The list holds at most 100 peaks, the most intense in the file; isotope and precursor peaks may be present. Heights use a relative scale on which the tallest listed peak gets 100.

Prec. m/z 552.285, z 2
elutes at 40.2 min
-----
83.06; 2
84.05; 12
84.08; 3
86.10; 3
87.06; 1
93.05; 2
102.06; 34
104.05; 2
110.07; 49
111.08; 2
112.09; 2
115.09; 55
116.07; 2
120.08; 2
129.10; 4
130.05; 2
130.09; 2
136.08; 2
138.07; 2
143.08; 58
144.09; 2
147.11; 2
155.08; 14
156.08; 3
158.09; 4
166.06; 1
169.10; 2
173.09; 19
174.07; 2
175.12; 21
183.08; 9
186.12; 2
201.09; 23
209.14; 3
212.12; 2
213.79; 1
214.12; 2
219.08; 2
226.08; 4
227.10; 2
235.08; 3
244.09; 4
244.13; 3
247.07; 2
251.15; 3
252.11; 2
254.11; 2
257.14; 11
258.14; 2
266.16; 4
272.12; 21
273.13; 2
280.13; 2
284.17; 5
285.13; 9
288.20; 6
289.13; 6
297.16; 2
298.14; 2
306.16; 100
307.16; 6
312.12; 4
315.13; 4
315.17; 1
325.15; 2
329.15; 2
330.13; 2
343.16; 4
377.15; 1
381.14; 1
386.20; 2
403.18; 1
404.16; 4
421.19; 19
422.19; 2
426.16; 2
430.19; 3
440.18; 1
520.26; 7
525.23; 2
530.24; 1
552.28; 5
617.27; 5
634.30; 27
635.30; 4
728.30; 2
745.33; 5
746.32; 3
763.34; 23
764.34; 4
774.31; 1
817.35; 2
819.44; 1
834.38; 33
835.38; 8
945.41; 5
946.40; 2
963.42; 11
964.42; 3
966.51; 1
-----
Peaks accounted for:
m/z 147.11: y1 +K
m/z 284.17: y2 +H
m/z 819.44: y7
m/z 966.51: y8 +F
m/z 285.13: b2 +HF
m/z 129.10: y1-H2O
m/z 130.09: y1-NH3
m/z 266.16: y2-H2O
m/z 430.19: b3-H2O
m/z 257.14: a2
m/z 84.08: K-NH3 immonium
m/z 86.10: L/I immonium
m/z 110.07: H immonium
m/z 120.08: F immonium
m/z 136.08: Y immonium
m/z 111.08: H immonium 13C
m/z 258.14: a2 13C
Leading candidate: HFYATSLHK - 0.90
Elemental formula: C52H74N14O13
Theoretical neutral mass: 1102.5560 Da
Intensity explained: 14%
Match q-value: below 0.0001
Neutral mass: 1102.555 Da
Residues whose order the peaks leave open: Y3-L7
Probably mixed in: AAEAENVDMR/2 at m/z 553.25, with b2 143.08, y1 175.12, b3 272.12, y2 306.16, b4 343.16, y3 421.19, y4 520.26, y5 634.30, y6 763.34, y7 834.38, y8 963.42

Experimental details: Organism: Staphylococcus aureus. Experimental condition: strain: SA191REV (sequence type 239); material: cells; medium: LB. The digesting enzyme was trypsin. Mass spectrometer used: Q Exactive HF.